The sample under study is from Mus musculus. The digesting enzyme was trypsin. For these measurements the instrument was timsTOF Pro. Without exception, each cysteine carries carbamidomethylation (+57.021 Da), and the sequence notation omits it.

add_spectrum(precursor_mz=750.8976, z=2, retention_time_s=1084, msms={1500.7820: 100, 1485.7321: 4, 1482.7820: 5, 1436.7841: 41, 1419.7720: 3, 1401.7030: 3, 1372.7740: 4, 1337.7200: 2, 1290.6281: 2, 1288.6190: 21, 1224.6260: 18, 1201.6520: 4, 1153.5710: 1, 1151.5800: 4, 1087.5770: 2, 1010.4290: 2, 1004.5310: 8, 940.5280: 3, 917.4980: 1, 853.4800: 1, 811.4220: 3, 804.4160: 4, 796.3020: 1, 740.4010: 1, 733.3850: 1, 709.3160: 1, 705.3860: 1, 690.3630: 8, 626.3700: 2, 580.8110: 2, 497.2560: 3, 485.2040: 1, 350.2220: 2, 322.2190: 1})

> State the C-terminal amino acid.
R, arginine.

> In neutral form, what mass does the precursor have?
A neutral mass of 1499.781 Da follows from (m/z − 1.00728) × 2.

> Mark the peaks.
a3+ = 322.2190, b3+ = 350.2220, b4+ = 497.2560, y6-CH4SO+ = 626.3700, y6+ = 690.3630, y7+ = 804.4160, b7+ = 811.4220, y8+ = 917.4980, y9-CH4SO+ = 940.5280, y9+ = 1004.5310, y10+ = 1151.5800, y11-CH4SO+ = 1224.6260, y11+ = 1288.6190, y12-CH4SO+ = 1337.7200, y12+ = 1401.7030, parent+ = 1500.7820

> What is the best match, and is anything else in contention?
VLHM(+15.99)SLNPISM(+15.99)AR (very strong, 99%)

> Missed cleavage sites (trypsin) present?
No missed cleavages.